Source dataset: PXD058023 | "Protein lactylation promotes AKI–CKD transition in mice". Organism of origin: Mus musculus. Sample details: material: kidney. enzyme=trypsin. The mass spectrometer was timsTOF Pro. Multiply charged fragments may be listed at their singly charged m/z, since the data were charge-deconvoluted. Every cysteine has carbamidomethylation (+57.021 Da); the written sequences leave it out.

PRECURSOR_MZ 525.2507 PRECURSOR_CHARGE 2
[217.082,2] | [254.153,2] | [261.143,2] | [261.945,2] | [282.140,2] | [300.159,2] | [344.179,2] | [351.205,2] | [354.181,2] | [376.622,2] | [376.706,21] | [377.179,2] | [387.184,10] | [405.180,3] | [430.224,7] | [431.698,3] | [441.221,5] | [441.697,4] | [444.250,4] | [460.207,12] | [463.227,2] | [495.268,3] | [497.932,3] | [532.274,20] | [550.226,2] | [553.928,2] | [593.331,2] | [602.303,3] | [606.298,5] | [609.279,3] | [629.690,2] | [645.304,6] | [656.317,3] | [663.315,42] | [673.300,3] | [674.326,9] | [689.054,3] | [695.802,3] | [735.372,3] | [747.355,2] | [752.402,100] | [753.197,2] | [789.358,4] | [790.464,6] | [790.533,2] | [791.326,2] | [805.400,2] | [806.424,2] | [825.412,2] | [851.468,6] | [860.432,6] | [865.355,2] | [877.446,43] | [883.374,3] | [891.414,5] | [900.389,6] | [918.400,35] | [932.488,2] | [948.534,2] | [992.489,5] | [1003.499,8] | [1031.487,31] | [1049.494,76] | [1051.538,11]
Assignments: y2 261.143 | y4 532.274 | y5 663.315 | y6 877.446 | b3 387.184 | b5 674.326 | b6 789.358 | b7 918.400 | y5-18 645.304 | y6-18^2 430.224 | b5-18 656.317 | b7-18 900.389 | prec 1049.494
Peptide: GDK(+86.04)MRDEL - 90%
Modifications: hydroxyisobutyrylation on K3; Formula: C42H72N12O17S; Explained intensity: 46%; Bonds covered: 6 of 7; From protein: Serpin H1 (Serpinh1, P19324); Taxon: Mus musculus; Precursor neutral mass: 1048.487 Da; Stretches of unproven order: G1-D2